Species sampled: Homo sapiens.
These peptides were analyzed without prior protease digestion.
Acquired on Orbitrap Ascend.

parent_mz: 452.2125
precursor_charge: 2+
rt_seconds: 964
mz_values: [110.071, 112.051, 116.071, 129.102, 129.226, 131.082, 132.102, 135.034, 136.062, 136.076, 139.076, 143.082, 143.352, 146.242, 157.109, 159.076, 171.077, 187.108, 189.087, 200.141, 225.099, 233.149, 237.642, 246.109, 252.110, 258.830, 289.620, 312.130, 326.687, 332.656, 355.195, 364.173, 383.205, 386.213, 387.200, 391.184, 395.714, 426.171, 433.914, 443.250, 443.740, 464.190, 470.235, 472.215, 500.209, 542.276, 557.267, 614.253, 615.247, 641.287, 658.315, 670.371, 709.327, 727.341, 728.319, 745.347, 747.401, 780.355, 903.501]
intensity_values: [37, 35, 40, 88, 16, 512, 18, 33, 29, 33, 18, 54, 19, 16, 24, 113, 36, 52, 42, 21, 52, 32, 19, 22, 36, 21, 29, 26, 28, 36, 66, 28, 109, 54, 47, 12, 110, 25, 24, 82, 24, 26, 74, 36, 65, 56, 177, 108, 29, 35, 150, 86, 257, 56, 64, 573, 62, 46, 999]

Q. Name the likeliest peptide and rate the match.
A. SASTSSHNL [99%]

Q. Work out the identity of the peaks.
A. 745.347 is y7; 131.082 is a2; 557.267 is y5; 658.315 is y6; 159.076 is b2; 383.205 is y3; 470.235 is y4; 728.319 is y7-NH3; 727.341 is y7-H2O; 110.071 is Imm-H; 641.287 is y6-NH3; 364.173 is y7-H2O++; 312.130 is int. SSH; 426.171 is int. SSHN; 246.109 is b3; 132.102 is y1

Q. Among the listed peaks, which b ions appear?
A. b2 and b3.

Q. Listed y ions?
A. y1, y3, y4, y5, y6 and y7.

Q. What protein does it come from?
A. Matrin-3 (MATR3, P43243), residues 75 to 83.